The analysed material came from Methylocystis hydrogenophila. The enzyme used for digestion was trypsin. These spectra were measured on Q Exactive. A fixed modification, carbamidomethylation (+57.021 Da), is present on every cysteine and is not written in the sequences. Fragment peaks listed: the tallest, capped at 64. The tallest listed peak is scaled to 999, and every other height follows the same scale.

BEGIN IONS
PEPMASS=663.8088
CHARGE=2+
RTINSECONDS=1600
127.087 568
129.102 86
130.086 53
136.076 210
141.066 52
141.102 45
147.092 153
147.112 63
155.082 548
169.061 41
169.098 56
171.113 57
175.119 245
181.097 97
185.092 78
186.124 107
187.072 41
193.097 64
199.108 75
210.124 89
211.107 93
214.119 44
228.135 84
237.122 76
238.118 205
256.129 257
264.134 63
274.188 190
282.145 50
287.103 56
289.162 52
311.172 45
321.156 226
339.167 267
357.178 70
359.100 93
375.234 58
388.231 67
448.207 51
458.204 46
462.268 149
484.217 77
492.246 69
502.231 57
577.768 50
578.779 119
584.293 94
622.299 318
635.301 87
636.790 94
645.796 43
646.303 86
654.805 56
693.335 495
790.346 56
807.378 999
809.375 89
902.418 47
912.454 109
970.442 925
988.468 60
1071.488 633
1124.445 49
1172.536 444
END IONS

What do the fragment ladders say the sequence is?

The neutral mass calculated from the precursor m/z 663.8088 and charge 2+ is 1325.603 Da.

The y ions, taken from the C-terminus, build up from water plus a proton (19.018):
y1 175.119: +156.101 = R
y2 274.188: +99.069 = V
y3 375.234: +101.046 = T
y4 462.268: +87.034 = S
y5 622.299: +160.031 = C(+57.02)
y6 693.335: +71.036 = A
y7 807.378: +114.043 = N
y8 970.442: +163.064 = Y
y9 1071.488: +101.046 = T
y10 1172.536: +101.048 = T
Going from the last y ion to the whole peptide (MH+): 154.07 = a gap, perhaps G + P

In the b series, reading runs from the N-terminus and begins at a proton (1.007):
b2 155.082: +154.075 = a gap, perhaps G + P
b3 256.129: +101.047 = T
b4 357.178: +101.049 = T

So far the sequence reads {154.075}TTYNACSTVR, with masses in place of the unread parts.

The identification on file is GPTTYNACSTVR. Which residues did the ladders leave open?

Gap 154.075 -> GP (154.074)
The peptide's calculated mass is 1325.603 Da.

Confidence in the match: 0.99
Interpreted peaks: 175.119 is y1 | 274.188 is y2 | 375.234 is y3 | 462.268 is y4 | 622.299 is y5 | 693.335 is y6 | 807.378 is y7 | 970.442 is y8 | 1071.488 is y9 | 1172.536 is y10 | 635.301 is y11(2+) | 155.082 is b2 | 256.129 is b3 | 357.178 is b4 | 790.346 is y7-NH3 | 577.768 is y10-H2O(2+) | 238.118 is b3-H2O | 339.167 is b4-H2O | 502.231 is b5-H2O | 127.087 is a2 | 228.135 is a3 | 654.805 is prec-H2O(2+) | 171.113 is int PT-CO | 181.097 is int PT-H2O | 199.108 is int PT | 136.076 is immonium Y